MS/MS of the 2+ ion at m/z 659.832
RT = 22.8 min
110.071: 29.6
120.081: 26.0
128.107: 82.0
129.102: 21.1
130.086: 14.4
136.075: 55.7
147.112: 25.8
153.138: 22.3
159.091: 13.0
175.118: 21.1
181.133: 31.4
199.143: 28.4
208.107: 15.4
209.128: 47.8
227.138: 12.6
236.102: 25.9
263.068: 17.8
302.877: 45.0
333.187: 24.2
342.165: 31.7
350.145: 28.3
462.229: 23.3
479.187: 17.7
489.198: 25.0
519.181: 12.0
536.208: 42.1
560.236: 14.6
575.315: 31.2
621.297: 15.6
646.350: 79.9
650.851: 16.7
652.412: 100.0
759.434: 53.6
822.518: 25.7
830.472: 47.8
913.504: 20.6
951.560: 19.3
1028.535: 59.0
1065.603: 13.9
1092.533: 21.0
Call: [+42.0106]-LADM[+15.9949]ALALESAR
Estimated confidence: 85%
Other candidates: anything else - 15%
Intensity explained: 51%
Backbone bonds with an ion: 9 of 11
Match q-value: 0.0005
Protein match: Short-chain specific acyl-CoA dehydrogenase, mitochondrial (Acads, Q07417)
Protein positions: 314-325
Observed mass: 1317.649 Da
Order not fixed by the main ion series: L1-A2, S10-A11
Annotation: 128.11 = a1, 175.12 = y1, 199.14 = a2, 209.13 = b2-H2O, 227.14 = b2, 263.07 = int(DM[+15.9949]), 333.19 = y3, 342.17 = b3, 462.23 = y4, 489.20 = b4, 560.24 = b5, 575.32 = y5, 646.35 = y6, 759.43 = y7, 830.47 = y8, 913.50 = y9-CH4SO, 1028.54 = y10-CH4SO, 1092.53 = y10

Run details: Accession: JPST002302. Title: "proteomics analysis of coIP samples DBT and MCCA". Species: Mus musculus. Conditions of this sample: genotype: wild type; treatment: anti-MCCA antibody pull-down. The protease used was trypsin. Peptides were fragmented with HCD and the spectra were recorded on Q Exactive.